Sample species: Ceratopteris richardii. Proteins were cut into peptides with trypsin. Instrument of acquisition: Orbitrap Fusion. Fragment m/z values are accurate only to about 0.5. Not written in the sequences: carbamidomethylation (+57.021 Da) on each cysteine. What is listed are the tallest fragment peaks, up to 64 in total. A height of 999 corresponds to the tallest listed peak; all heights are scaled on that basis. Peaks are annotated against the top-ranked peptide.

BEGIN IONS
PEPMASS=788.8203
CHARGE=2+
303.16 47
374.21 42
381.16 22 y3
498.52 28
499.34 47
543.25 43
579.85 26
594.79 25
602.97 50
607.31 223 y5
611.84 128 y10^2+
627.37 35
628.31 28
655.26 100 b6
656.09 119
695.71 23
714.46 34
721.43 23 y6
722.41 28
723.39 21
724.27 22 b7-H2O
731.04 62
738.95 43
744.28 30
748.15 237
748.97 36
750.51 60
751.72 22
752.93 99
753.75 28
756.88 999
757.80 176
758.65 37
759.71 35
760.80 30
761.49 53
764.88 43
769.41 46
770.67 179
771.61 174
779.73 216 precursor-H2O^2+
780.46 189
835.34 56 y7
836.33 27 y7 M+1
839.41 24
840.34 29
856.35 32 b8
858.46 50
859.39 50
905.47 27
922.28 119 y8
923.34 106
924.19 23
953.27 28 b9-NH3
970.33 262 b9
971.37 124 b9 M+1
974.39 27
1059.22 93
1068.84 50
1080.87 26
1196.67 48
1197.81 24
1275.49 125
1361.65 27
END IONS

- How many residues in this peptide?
  14 residues long.

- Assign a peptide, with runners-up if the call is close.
  [Gln->pyro-Glu]-QGGEYHSNNPEM[Oxidation]SK
Match probability: 0.99